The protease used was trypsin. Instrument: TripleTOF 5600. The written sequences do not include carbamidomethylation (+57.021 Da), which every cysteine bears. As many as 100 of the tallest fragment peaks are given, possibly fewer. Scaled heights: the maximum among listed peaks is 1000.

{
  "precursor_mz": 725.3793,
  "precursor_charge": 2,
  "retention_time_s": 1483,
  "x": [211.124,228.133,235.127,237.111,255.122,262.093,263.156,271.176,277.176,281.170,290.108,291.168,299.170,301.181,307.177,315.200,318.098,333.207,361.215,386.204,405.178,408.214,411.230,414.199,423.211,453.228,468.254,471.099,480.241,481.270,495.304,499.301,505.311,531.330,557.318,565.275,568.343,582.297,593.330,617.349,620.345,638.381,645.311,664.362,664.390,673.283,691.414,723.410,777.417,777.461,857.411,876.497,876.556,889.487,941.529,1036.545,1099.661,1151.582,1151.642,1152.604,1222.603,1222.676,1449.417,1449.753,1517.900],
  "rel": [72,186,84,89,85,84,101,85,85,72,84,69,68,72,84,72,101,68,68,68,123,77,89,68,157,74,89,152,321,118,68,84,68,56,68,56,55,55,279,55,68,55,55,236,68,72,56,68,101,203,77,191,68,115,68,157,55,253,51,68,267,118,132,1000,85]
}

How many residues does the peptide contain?
A total of 14 residues.

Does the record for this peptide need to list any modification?
Modifications to report: none.

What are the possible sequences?
1. GGLADCVLALGFEK (90%)

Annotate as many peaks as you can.
y4 480.241, y5 593.330, y6 664.362, y7 777.461, y9 1036.545, y10 1151.582, y11 1222.603, b3 228.133, b4 299.170, b5 414.199, b9 857.411, a4 271.176, a5 386.204

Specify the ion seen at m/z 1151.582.
At m/z 1151.582 the ion is y10, which denotes the last 10 residues (DCVLALGFEK), charge 1+.

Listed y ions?
y4, y5, y6, y7, y9, y10 and y11.